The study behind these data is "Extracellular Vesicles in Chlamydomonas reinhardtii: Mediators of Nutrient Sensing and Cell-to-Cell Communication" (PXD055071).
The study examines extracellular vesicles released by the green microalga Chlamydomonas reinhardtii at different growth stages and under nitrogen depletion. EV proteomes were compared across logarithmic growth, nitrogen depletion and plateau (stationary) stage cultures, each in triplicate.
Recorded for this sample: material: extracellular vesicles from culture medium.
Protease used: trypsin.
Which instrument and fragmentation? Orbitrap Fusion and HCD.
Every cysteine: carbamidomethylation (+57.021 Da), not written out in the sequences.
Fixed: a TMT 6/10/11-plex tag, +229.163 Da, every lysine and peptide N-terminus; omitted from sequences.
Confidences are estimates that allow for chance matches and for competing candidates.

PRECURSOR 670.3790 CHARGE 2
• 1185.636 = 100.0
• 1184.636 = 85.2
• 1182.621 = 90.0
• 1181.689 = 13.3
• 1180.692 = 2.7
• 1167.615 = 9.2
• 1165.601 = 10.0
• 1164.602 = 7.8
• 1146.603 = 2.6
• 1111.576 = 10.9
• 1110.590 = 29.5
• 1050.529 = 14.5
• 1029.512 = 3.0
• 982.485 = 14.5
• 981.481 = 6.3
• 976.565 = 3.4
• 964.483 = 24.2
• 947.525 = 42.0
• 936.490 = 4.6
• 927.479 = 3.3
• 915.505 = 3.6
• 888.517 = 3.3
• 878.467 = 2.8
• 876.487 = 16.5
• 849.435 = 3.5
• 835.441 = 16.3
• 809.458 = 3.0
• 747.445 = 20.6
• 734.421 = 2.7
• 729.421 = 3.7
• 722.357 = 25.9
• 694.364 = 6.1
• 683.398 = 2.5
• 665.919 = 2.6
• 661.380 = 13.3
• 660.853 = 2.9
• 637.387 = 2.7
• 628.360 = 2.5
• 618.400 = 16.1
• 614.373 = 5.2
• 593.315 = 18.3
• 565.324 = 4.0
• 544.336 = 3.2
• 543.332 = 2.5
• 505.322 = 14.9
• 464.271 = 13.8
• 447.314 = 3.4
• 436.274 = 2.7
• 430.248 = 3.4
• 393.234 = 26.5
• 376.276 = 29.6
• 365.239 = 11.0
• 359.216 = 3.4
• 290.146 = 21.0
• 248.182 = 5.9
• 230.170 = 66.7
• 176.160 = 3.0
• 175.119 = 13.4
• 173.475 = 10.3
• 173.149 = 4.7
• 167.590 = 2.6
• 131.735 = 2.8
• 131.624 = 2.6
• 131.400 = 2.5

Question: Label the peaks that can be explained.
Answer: 230.170 cleaved tag | 947.525 y6 | 376.276 y1 | 393.234 b1 | 722.357 b4 | 964.483 b6 | 747.445 y4 | 593.315 b3 | 876.487 y5 | 835.441 b5 | 618.400 y3 | 505.322 y2 | 464.271 b2 | 661.380 parent-H2O^2+ | 365.239 a1 | 694.364 a4 | 936.490 a6 | 565.324 a3 | 436.274 a2

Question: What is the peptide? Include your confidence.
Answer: YAEELEK, probability 99%